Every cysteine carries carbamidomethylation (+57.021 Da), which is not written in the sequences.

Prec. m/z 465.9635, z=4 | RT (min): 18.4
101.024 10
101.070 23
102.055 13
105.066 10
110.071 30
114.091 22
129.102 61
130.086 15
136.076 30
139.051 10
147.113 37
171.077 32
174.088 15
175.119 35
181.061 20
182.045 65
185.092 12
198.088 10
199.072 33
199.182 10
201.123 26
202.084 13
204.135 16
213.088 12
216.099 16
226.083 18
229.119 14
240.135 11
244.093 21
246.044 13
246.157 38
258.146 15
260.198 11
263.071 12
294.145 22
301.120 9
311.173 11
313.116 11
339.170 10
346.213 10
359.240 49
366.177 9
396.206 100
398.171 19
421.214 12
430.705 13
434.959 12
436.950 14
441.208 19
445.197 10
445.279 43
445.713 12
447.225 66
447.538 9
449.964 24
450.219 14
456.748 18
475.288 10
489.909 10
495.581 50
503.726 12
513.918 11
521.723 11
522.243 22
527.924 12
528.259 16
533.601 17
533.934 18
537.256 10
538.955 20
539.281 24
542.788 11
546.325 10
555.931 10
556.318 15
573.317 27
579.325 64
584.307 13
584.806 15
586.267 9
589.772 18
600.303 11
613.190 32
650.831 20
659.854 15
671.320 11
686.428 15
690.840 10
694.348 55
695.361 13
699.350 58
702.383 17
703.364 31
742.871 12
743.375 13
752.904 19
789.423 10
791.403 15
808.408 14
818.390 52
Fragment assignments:
- y7²⁺, 396.206
- y5, 579.325
- y12²⁺, 699.350
- y6, 694.348
- y13³⁺, 495.581
- y3, 359.240
- y2, 246.157
- y1, 175.119
- b2-CH4SO, 199.072
- imm(H), 110.071
- imm(Y), 136.076
- precursor-CH4SO⁴⁺, 449.964
- y11²⁺, 650.831
- y14³⁺ M+1, 533.934
- y14³⁺, 533.601
- y7, 791.403
- precursor-CH4SO⁴⁺ M+1, 450.219
- y13²⁺ M+1, 743.375
- b2, 263.071
- y13²⁺, 742.871
- y9²⁺, 542.788
- b3-CH4SO, 313.116
- y10²⁺, 600.303
- y6-NH3²⁺, 339.170
- y12-NH3²⁺, 690.840
Assignment: DM(ox)NSPTDRHPDGYLAR
Estimated confidence: very high, 99%
Elemental formula: C76H117N25O28S | Calculated monoisotopic mass: 1859.8221 Da | Precursor mass error: +1.5 ppm | Intensity explained: 35% | Bond coverage: 12 of 15 | Order not shown by the fragments: D1-M2, R8-H9, G12-Y13

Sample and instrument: Origin (species): Homo sapiens. Proteolysis was carried out with trypsin. Fragmented using HCD.